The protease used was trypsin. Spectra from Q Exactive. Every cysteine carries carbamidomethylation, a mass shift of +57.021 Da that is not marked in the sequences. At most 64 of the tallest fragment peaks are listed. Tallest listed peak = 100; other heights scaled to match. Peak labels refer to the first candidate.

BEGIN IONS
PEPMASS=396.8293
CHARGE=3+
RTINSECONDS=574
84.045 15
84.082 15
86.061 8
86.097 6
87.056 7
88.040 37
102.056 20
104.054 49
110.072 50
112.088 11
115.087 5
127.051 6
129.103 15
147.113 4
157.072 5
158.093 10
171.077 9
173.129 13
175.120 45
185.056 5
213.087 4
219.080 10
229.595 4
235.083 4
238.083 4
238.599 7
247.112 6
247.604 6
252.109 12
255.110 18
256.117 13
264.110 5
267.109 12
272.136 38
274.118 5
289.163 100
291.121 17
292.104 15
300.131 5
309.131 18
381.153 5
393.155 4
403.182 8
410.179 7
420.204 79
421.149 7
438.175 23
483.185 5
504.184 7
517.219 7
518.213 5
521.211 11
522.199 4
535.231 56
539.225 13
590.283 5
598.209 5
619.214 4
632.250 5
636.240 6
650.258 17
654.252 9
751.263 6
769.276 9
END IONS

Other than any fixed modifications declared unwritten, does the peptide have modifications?
No modifications to list.

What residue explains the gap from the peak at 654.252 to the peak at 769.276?
The gap comes to 115.024. The residue that fits is aspartate (D), residue mass 115.027.

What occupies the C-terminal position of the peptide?
R = arginine.

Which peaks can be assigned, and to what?
y1 +R 175.12
y2 +N 289.16
y3 +M 420.20
y4 +D 535.23
y5 +D 650.26
b3 +GNH 309.13
b4 +E 438.18
b5 +T 539.23
b6 +D 654.25
b7 +D 769.28
y1-NH3 158.09
y2-NH3 272.14
y3-NH3 403.18
y4-H2O 517.22
y5-H2O 632.25
b3-H2O 291.12
b3-NH3 292.10
b4-NH3 421.15
b5-H2O 521.21
b5-NH3 522.20
b6-H2O 636.24
b7-H2O 751.26
a4 410.18
int(NH) 252.11
int(HE) 267.11
int(NHE) 381.15
int(HETD) 483.19
immonium E-H2O 84.05
immonium N 87.06
immonium D 88.04
immonium E 102.06
immonium M 104.05
immonium H 110.07
immonium R-NH3 112.09

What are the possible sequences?
GNHETDDMNR
Confidence: secure
Close rivals: nothing close

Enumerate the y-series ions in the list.
y1, y2, y3, y4 and y5.

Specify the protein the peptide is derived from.
Serine/threonine-protein phosphatase (FUG_LOCUS421361, A0A2H3HEC5, Gibberella zeae), residues 275 to 284.